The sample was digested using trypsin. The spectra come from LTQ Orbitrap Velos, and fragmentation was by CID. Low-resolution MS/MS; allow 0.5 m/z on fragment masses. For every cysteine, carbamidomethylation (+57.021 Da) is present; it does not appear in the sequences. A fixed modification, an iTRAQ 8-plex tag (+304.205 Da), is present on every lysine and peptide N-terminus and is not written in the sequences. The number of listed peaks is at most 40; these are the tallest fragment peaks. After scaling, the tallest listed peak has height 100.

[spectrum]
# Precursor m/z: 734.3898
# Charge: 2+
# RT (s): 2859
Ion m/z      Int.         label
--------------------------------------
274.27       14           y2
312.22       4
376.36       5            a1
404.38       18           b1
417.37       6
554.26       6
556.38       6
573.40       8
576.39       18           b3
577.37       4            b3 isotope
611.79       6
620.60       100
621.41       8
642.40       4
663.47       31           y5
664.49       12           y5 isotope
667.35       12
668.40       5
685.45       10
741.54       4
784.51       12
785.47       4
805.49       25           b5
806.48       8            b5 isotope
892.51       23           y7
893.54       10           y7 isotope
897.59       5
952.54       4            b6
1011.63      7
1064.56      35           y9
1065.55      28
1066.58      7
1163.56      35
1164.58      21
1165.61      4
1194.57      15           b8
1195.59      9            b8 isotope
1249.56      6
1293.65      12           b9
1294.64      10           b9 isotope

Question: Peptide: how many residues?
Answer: Its length is 10 residues.

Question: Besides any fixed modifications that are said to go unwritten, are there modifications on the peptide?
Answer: No, nothing to report.

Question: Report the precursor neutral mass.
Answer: Neutral mass = 2 × (m/z − 1.00728) = 1466.765 Da.

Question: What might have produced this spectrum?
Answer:
1. VGDNDFLEVR (very strong)

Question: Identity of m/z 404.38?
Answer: What appears at m/z 404.38 is b1, namely the first residue (V), charge 1+.

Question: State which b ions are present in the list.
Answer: b1, b3, b5, b6, b8 and b9.

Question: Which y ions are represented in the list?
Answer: y2, y5, y7 and y9.

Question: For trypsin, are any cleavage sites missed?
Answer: Zero.